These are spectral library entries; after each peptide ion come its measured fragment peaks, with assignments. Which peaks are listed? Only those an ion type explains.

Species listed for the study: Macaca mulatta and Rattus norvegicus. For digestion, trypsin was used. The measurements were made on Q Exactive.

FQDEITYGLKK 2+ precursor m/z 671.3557
120.081 (100%) immonium F, 1066.575 (43%) y9, 129.102 (42%) y1-H2O, 709.423 (23%) y6, 276.134 (21%) b2, 822.504 (13%) y7
259.108 (13%) b2-NH3, 147.112 (11%) y1, 445.312 (11%) y4, 951.551 (10%) y8, 275.207 (9%) y2, 608.377 (9%) y5
130.086 (9%) y1-NH3, 391.158 (7%) b3, 101.071 (6%) immonium Q, 244.091 (5%) QD internal, 136.075 (5%) immonium Y, 322.140 (4%) TYG internal
102.055 (4%) immonium E, 257.197 (4%) y2-H2O, 374.133 (2%) b3-NH3, 245.076 (2%) DE internal, 588.818 (2%) y10-H2O^2+
Probability correct: 99%

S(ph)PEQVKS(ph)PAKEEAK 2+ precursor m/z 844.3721
795.380 (100%) prec-H3PO4^2+, 129.102 (93%) y1-H2O, 296.123 (65%) b3-H3PO4, 772.416 (56%) y7, 841.440 (34%) y8-H3PO4, 218.149 (34%) y2
711.880 (27%) y13-H3PO4^2+, 147.112 (26%) y1, 760.865 (25%) y13^2+, 476.235 (22%) y4, 347.191 (16%) y3, 424.181 (16%) b4-H3PO4
639.311 (15%) y11-NH3^2+, 130.086 (14%) y1-NH3, 754.404 (12%) y7-H2O
Probability correct: 99%

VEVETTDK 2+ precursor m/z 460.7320
72.081 (100%) immonium V, 201.123 (53%) a2, 129.102 (38%) y1-H2O, 229.118 (36%) b2, 692.343 (34%) y6, 84.081 (24%) immonium K-NH3
147.112 (23%) y1, 84.045 (18%) immonium E-H2O, 102.055 (16%) immonium E, 464.233 (15%) y4, 593.275 (10%) y5, 821.383 (10%) y7
130.086 (9%) y1-NH3, 363.186 (9%) y3, 262.139 (8%) y2
Probability correct: 99%

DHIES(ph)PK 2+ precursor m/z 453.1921
253.093 (100%) b2, 129.102 (63%) y1-H2O, 244.165 (54%) y2, 70.066 (51%) immonium P, 84.081 (45%) immonium K-NH3, 404.200 (41%) prec-H3PO4^2+
555.312 (34%) y5-H3PO4, 110.072 (23%) immonium H, 147.113 (22%) y1, 366.176 (22%) b3, 225.098 (21%) a2, 346.690 (16%) y6-H3PO4^2+
564.240 (14%) b5-H3PO4, 442.228 (12%) y4-H3PO4, 130.086 (12%) y1-NH3, 653.286 (11%) y5, 84.045 (11%) immonium E-H2O, 86.097 (10%) immonium L/I
226.155 (10%) y2-H2O, 313.187 (9%) y3-H3PO4, 235.081 (9%) b2-H2O
Probability correct: 99%